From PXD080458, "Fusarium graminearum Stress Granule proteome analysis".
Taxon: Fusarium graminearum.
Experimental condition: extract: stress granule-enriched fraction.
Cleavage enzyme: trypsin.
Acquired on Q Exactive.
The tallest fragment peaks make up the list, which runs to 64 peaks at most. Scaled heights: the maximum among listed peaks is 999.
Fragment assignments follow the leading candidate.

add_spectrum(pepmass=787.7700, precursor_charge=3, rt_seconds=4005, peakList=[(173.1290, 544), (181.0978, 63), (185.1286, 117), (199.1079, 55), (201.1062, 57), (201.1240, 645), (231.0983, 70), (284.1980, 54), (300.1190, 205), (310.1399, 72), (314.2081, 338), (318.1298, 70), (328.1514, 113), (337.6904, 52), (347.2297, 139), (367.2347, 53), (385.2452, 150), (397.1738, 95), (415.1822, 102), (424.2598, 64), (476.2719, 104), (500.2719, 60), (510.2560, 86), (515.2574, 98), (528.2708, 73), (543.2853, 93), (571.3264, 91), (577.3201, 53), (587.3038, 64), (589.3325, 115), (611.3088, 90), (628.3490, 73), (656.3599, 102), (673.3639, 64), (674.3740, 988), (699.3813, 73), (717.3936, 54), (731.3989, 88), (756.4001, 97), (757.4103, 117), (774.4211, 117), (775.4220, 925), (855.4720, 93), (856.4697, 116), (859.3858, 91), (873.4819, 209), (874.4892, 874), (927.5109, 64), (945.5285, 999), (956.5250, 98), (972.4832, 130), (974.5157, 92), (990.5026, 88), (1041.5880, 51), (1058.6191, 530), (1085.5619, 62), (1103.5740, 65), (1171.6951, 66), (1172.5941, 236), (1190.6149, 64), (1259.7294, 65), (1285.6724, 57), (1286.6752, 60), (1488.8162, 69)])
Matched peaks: 347.23 = y(3) +SIK | 476.27 = y(4) +E | 577.32 = y(5) +T | 674.37 = y(6) +P | 337.69 = y(6) 2+ | 775.42 = y(7) +T | 874.49 = y(8) +V | 945.53 = y(9) +A | 1058.62 = y(10) +L | 1171.70 = y(11) +L | 1488.82 = y(14) +TES | 201.12 = b(2) +TV | 314.21 = b(3) +L | 385.25 = b(4) +A | 589.33 = b(6) +GF | 717.39 = b(8) +GA | 774.42 = b(9) +G | 873.48 = b(10) +V | 1103.57 = b(12) +TE | 1190.61 = b(13) +S | 656.36 = y(6)-H2O | 757.41 = y(7)-H2O | 927.51 = y(9)-H2O | 1041.59 = y(10)-NH3 | 367.23 = b(4)-H2O | 424.26 = b(5)-H2O | 571.33 = b(6)-H2O | 628.35 = b(7)-H2O | 699.38 = b(8)-H2O | 756.40 = b(9)-H2O | 855.47 = b(10)-H2O | 956.53 = b(11)-H2O | 1085.56 = b(12)-H2O | 1172.59 = b(13)-H2O | 1285.67 = b(14)-H2O | 173.13 = a(2) | 181.10 = internal TP-H2O | 185.13 = internal LA | 199.11 = internal TP | 231.10 = internal TE | 284.20 = internal VLA | 300.12 = internal TES-H2O | 310.14 = internal PTE-H2O | 318.13 = internal TES | 328.15 = internal PTE | 415.18 = internal PTES | 528.27 = internal PTESI | 1286.68 = b(14)-H2O iso1
Suggested sequence: TVLAGFGAGVTESLLAVTPTESIK [near certain]
PTMs: none
Mass error: +1.8 ppm
Explained intensity: 87%
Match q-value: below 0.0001
Measured neutral mass: 2360.288 Da
Order not fixed by the main ion series: T1-V2, G5-F6, G7-A8, T11-E12, S22-K24